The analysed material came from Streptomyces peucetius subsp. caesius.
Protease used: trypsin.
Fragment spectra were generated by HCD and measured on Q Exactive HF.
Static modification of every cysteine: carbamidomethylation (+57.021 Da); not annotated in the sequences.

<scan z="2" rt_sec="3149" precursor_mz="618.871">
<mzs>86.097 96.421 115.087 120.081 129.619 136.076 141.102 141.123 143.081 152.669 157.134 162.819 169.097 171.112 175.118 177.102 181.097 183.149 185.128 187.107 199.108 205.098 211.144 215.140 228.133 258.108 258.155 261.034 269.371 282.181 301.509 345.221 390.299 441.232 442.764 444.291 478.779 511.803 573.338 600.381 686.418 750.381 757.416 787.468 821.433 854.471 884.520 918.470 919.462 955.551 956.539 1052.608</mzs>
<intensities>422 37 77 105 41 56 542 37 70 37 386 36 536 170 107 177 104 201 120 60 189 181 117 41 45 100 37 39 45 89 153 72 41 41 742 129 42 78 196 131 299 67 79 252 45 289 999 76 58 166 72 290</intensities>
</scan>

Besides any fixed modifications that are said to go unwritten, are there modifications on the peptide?
Negative.

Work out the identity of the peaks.
175.118 y1 +R
345.221 y3 +LG
444.291 y4 +V
573.338 y5 +E
686.418 y6 +L
787.468 y7 +T
884.520 y8 +P
442.764 y8^2
955.551 y9 +A
1052.608 y10 +P
185.128 b2 +AL
282.181 b3 +P
157.134 a2
141.102 internal PA-CO
169.097 internal PA
171.112 internal LG
181.097 internal PT-H2O
183.149 internal LP-CO
199.108 internal PT
211.144 internal LP
215.140 internal TL
441.232 internal PTLE
86.097 Imm-L/I

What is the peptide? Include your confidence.
ALPAPTLEVLGR - almost certain

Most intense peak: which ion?
The annotation at m/z 884.520 is y8, which stands for the last 8 residues (PTLEVLGR), charge 1+.

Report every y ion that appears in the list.
y1, y3, y4, y5, y6, y7, y8, y9 and y10.

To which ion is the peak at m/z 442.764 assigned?
That's y8^2 at m/z 442.764, in other words the last 8 residues (PTLEVLGR), charge 2+.